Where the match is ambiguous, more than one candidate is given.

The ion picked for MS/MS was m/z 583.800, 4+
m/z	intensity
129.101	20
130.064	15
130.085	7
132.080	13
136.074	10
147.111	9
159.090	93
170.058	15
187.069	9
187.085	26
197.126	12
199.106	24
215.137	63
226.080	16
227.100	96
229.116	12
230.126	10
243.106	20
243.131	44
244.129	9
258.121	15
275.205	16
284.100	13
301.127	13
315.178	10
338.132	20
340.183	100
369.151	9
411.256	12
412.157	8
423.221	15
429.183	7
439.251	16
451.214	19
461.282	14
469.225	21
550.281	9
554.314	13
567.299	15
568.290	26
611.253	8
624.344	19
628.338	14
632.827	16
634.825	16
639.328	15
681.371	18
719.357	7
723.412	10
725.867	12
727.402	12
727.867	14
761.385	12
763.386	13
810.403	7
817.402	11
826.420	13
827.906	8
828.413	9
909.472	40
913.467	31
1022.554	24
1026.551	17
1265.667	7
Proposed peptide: LEPELVEAWNQLGEVYWKK as its M+1 isotope [0.90]
Mods: none; Chemical formula: C110H163N25O31; Theoretical neutral mass: 2330.1947 Da; Order not shown by the fragments: L1-E2, L5-V6, N10-Q11, G13-E14
Peak annotations:
- 340.18: b3
- 227.10: int EP
- 159.09: imm W
- 215.14: a2
- 243.13: b2
- 909.47: y7
- 568.29: int PELVE
- 199.11: int EP-CO
- 1022.55: y8
- 469.23: b4
- 243.11: int NQ
- 129.10: y1-H2O
- 451.21: b4-H2O
- 624.34: y4
- 681.37: b6
- 275.21: y2
- 632.83: y10++
- 439.25: int PELV
- 567.30: y9-NH3++
- 258.12: int AW
- 639.33: int PELVEA
- 461.28: y3
- 301.13: int WN
- 229.12: int VE
- 725.87: y11++
- 761.39: y12++
- 817.40: y13-NH3++
- 315.18: int WK
- 723.41: y5
- 230.13: int AW-CO
- 136.07: imm Y
- 187.07: int GE
- 147.11: y1
- 429.18: int WNQ
- 130.09: y1-NH3

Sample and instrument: The material is from Homo sapiens. Proteolysis was carried out with trypsin. The experiment used HCD for fragmentation.